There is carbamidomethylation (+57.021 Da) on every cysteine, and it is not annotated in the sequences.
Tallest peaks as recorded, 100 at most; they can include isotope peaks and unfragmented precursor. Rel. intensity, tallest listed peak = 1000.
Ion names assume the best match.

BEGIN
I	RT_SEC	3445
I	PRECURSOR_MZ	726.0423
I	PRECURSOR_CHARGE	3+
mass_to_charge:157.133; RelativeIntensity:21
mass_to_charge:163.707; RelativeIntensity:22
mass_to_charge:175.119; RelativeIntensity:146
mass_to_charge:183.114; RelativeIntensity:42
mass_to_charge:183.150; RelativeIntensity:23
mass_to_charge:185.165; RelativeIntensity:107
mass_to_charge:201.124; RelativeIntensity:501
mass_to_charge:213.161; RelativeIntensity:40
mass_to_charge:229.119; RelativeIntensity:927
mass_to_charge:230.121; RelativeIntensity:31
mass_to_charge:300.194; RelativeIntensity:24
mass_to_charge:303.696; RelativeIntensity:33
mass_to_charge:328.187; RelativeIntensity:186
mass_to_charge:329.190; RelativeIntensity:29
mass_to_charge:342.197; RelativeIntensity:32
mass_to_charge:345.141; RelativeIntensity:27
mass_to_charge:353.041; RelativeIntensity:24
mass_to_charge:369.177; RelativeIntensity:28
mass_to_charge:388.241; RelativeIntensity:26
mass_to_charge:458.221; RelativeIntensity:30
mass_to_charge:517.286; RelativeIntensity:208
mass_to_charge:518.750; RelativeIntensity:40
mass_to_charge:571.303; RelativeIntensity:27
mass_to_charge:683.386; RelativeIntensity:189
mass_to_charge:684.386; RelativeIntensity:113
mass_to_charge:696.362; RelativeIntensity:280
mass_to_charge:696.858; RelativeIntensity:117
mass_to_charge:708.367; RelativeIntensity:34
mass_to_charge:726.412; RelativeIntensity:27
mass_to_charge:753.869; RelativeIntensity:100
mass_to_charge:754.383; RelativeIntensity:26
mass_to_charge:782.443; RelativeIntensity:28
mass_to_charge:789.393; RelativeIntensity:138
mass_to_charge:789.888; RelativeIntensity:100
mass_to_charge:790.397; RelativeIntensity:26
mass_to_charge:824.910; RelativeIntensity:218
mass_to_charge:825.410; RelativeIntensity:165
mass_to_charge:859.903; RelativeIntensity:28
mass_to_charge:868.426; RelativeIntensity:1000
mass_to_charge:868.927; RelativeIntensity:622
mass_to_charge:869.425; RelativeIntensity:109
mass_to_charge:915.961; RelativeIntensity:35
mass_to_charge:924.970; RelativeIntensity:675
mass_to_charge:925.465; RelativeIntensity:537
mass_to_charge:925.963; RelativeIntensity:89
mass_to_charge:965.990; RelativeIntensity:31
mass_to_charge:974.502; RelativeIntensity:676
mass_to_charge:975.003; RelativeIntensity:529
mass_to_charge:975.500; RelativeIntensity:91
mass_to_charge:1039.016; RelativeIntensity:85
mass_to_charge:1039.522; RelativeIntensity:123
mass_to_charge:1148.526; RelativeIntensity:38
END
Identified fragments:
175.119	y1
388.241	y3
517.286	y4
518.750	y8++
696.362	y11++
753.869	y12++
789.393	y13++
824.910	y14++
868.426	y15++
924.970	y16++
974.502	y17++
1039.016	y18++
229.119	b2
328.187	b3
1148.526	y9-NH3
859.903	y15-NH3++
915.961	y16-H2O++
965.990	y17-NH3++
201.124	a2
300.194	a3
185.165	internal-VL-CO
213.161	internal-VL
345.141	internal-SAAD
230.121	b2 13C
329.190	b3 13C
696.858	y11++ 13C
789.888	y13++ 13C
790.397	y13++ 13C2
825.410	y14++ 13C
868.927	y15++ 13C
869.425	y15++ 13C2
925.465	y16++ 13C
925.963	y16++ 13C2
975.003	y17++ 13C
975.500	y17++ 13C2
1039.522	y18++ 13C
Peptide matches:
1. VEVLSAADIIEWFADEGRR (prob. 99%)
Chemical formula: C97H150N26O31 | Mass error: +4.1 ppm | Matched intensity: 92% | Cleavages seen: 12 of 18 | Stretches of unproven order: I9-E11, W12-D15, G17-R18

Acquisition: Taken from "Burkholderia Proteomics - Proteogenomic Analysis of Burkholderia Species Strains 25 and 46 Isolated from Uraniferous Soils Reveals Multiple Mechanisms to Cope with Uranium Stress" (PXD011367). The sample under study is from Burkholderia sp. H5.7(2011). Two Burkholderia strains isolated from uranium-contaminated soil were grown in microcosms with or without uranyl nitrate to study how they cope with uranium stress. Cell proteomes from treated and untreated cultures at day 1, the time of maximum uranium depletion, were compared by label-free shotgun proteomics alongside genome sequencing. Conditions of this sample: strain: SRS-46; genome: SAMN08567954; material: cells; treatment: untreated (no uranium); dose: 0 µM uranium; time: 1 day; medium: 4 M medium with 0.04% yeast extract. Protease: trypsin. The peptides were measured on Q Exactive.